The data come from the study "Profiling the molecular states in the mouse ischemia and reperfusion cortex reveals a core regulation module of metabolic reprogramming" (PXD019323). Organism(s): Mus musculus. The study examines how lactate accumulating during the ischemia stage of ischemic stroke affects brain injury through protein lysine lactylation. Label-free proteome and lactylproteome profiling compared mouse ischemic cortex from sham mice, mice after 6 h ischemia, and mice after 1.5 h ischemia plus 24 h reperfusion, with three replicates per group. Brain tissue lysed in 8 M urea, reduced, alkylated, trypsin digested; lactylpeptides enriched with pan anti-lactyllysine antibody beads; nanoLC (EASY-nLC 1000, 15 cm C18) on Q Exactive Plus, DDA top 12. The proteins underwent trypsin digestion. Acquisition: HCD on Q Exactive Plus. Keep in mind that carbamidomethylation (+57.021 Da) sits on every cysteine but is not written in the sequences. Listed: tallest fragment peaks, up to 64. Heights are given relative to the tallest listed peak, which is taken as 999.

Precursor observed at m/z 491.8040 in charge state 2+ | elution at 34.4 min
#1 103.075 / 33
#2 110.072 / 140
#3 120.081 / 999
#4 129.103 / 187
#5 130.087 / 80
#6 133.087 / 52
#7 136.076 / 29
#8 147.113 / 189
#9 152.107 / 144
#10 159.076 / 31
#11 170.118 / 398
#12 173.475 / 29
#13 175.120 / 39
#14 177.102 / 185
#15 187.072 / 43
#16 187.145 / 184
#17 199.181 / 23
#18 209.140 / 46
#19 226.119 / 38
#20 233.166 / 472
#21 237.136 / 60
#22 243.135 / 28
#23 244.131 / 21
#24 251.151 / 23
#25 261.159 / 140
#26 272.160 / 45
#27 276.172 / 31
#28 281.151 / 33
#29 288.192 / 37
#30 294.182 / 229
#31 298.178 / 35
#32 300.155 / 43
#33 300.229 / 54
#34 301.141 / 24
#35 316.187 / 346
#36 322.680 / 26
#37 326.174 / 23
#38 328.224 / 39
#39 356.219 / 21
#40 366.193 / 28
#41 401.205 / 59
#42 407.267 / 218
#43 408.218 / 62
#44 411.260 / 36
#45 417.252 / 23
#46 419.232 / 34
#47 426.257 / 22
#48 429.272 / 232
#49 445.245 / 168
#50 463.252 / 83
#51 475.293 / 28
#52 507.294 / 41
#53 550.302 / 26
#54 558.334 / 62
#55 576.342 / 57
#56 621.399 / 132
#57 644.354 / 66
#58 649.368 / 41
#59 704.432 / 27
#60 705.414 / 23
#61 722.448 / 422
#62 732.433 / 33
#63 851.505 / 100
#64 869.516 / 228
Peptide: LFTK[hydroxyisobutyryl]LFK (confidence 90%)
Modified residues: hydroxyisobutyrylation on K4 | Elemental formula: C50H79N9O11 | Calculated mass: 981.5899 Da | Precursor error: +3.6 ppm | Cleavages seen: 6 of 6 | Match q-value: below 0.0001 | Protein's organism: Mus musculus | Neutral mass: 981.593 Da
Explained peaks:
| m/z | ion |
|---|---|
| 147.113 | y(1) +K |
| 294.182 | y(2) +F |
| 407.267 | y(3) +L |
| 621.399 | y(4) +K[hydroxyisobutyryl] |
| 722.448 | y(5) +T |
| 869.516 | y(6) +F |
| 261.159 | b(2) +LF |
| 576.342 | b(4) +TK[hydroxyisobutyryl] |
| 129.103 | y(1)-H2O |
| 130.087 | y(1)-NH3 |
| 276.172 | y(2)-H2O |
| 704.432 | y(5)-H2O |
| 705.414 | y(5)-NH3 |
| 851.505 | y(6)-H2O |
| 426.257 | y(6)-H2O^2 |
| 558.334 | b(4)-H2O |
| 233.166 | a(2) |
| 288.192 | int TK[hydroxyisobutyryl]-CO |
| 298.178 | int TK[hydroxyisobutyryl]-H2O |
| 300.229 | int K[hydroxyisobutyryl]L-CO |
| 316.187 | int TK[hydroxyisobutyryl] |
| 328.224 | int K[hydroxyisobutyryl]L |
| 411.260 | int TK[hydroxyisobutyryl]L-H2O |
| 429.272 | int TK[hydroxyisobutyryl]L |
| 475.293 | int K[hydroxyisobutyryl]LF |
| 120.081 | imm F |